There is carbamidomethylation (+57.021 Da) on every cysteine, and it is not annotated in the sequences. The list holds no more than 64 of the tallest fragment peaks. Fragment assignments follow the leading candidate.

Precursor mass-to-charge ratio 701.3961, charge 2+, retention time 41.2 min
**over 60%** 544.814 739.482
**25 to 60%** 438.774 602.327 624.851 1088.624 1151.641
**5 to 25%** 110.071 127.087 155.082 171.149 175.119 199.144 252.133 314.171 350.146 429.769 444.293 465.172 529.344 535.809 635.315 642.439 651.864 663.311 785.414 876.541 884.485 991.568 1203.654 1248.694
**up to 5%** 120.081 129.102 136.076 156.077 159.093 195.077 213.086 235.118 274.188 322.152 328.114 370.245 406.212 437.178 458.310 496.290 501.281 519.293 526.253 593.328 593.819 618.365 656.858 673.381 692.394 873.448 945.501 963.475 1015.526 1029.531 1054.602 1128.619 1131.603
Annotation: 175.119 -> y(1) +R, 274.188 -> y(2) +V, 458.310 -> y(4) +AL, 529.344 -> y(5) +A, 642.439 -> y(6) +L, 739.482 -> y(7) +P, 370.245 -> y(7)²⁺, 876.541 -> y(8) +H, 438.774 -> y(8)²⁺, 991.568 -> y(9) +D, 496.290 -> y(9)²⁺, 1088.624 -> y(10) +P, 544.814 -> y(10)²⁺, 1203.654 -> y(11) +D, 602.327 -> y(11)²⁺, 651.864 -> y(12)²⁺ +V, 199.144 -> b(2) +VV, 314.171 -> b(3) +D, 526.253 -> b(5) +PD, 663.311 -> b(6) +H, 873.448 -> b(8) +PL, 1015.526 -> b(10) +AA, 1128.619 -> b(11) +L, 535.809 -> y(10)-H2O²⁺, 593.328 -> y(11)-H2O²⁺, 593.819 -> y(11)-NH3²⁺, 171.149 -> a(2), 635.315 -> a(6), 692.394 -> precursor-H2O²⁺, 213.086 -> DP internal, 235.118 -> HP internal, 328.114 -> DPD internal, 350.146 -> PDH internal, 465.172 -> DPDH internal, 110.071 -> H immonium
Candidates, best first:
1) VVDPDHPLAALVR: 99%
Modifications: none; Calculated mass: 1400.7776 Da; Share of listed intensity explained: 71%; Cleavages seen: 12 of 12; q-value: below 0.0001; Source protein: Splicing factor, suppressor of white-apricot homolog (SFSWAP, Q12872); Species: Homo sapiens; Measured neutral mass: 1400.778 Da

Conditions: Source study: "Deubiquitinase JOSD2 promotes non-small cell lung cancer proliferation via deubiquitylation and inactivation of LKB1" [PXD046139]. Source species: Homo sapiens. The study asks how the deubiquitinase JOSD2 promotes non-small cell lung cancer growth, and it identifies LKB1 as a substrate whose kinase activity JOSD2 suppresses. Sample details: material: cell lysate affinity pull-down. Protease for the digest: trypsin. Setup: Q Exactive Plus, HCD.